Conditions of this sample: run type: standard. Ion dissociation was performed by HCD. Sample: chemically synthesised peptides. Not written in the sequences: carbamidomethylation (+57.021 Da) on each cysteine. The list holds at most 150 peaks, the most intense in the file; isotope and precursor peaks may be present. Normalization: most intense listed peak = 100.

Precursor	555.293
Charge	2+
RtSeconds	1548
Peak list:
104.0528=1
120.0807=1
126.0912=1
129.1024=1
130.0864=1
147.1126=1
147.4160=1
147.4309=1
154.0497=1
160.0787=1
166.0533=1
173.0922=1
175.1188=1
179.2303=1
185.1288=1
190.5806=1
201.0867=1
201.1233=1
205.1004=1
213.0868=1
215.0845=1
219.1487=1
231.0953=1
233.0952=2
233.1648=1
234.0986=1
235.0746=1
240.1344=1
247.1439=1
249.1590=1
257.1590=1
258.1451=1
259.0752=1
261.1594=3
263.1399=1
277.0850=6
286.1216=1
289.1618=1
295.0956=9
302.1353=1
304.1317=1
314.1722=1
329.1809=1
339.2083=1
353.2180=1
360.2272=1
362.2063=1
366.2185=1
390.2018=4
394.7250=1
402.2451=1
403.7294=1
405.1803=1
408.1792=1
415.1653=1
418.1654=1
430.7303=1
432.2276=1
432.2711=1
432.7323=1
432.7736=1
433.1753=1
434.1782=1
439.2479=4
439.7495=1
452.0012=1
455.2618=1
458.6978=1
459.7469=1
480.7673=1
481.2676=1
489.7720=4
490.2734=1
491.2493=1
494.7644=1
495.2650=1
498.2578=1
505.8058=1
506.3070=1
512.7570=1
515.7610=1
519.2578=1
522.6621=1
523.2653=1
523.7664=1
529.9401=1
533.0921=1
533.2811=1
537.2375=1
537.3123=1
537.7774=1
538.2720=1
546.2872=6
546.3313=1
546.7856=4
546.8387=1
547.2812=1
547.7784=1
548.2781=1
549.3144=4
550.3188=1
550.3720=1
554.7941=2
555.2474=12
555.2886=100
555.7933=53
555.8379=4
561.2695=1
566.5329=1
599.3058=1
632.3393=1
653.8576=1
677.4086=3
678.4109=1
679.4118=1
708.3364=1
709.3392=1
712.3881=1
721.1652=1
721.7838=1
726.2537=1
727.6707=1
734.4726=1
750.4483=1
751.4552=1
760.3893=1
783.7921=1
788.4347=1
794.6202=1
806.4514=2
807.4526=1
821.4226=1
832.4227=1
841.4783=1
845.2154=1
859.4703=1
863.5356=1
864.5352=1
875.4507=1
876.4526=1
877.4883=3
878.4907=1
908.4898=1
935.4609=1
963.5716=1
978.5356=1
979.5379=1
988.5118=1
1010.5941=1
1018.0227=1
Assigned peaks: M immonium 104.0528; F immonium 120.0807; int(TA) 173.0922; y1 175.1188; int(AE) 201.0867; a2 205.1004; b2-H2O 215.0845; b2 233.0952; int(FL-CO) 233.1648; b2 13C 234.0986; int(EK-H2O) 240.1344; int(EK) 258.1451; int(FL) 261.1594; b3-H2O 286.1216; y2 289.1618; int(TAE) 302.1353; b3 304.1317; int(AEK) 329.1809; y5++ 339.2083; y6-H2O++ 394.7250; y3 402.2451; y6++ 403.7294; a4 405.1803; b4-H2O 415.1653; y7-NH3++ 430.7303; b4 433.1753; b4 13C 434.1782; y7++ 439.2479; y7++ 13C 439.7495; y8-H2O++ 480.7673; y8-H2O++ 13C 481.2676; y8++ 489.7720; y8++ 13C 490.2734; precursor-H2O++ 546.2872; precursor-H2O++ 13C 546.7856; y4 549.3144; y4 13C 550.3188; precursor++ 555.2886; precursor++ 13C 555.7933; b5 561.2695; y5 677.4086; y5 13C 678.4109; y5 13C2 679.4118; b6 708.3364; b6 13C 709.3392; y6-H2O 788.4347; y6 806.4514; y6 13C 807.4526; b7 821.4226; y7-H2O 859.4703; y7 877.4883; y7 13C 878.4907; b8 935.4609; y8 978.5356; y8 13C 979.5379
Assignment: MTAEKFLNR
Reliability: 0.99
Mods: none
Matched intensity: 78%
Bonds covered: 8 of 8
Precursor neutral mass: 1108.571 Da
Order not fixed by the main ion series: none